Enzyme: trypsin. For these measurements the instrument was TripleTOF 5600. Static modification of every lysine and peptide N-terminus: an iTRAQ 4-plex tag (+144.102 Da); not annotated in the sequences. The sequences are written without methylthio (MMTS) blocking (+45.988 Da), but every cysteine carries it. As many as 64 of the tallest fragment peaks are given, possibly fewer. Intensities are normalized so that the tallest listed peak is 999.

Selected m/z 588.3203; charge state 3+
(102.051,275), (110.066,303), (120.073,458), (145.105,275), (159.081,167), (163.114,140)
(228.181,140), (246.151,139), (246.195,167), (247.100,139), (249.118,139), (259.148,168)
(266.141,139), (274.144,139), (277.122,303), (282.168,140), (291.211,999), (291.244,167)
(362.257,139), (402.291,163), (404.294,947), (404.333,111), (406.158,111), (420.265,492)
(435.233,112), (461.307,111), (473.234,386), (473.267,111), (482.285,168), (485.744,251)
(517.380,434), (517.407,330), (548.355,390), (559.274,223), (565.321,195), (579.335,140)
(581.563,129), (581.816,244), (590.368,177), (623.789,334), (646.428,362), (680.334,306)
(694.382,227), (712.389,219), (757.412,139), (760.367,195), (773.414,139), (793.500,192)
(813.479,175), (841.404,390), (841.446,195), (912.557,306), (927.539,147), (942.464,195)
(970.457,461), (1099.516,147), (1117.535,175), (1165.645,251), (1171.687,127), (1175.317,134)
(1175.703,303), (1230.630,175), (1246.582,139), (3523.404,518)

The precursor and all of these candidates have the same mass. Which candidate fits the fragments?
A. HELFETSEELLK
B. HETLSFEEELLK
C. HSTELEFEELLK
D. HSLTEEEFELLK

Candidate D.

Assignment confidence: near certain
Annotation: 291.211 = y1, 404.294 = y2, 970.457 = b7, 517.380 = y3, 841.404 = b6, 646.428 = y4, 623.789 = b9^2, 680.334 = b10^2, 581.816 = y8-H2O^2, 559.274 = b8^2, 565.321 = b4-H2O, 942.464 = a7, 793.500 = y5, 1117.535 = b8, 482.285 = b3, 1099.516 = b8-H2O, 282.168 = b1, 1246.582 = b9, 406.158 = int(EEF)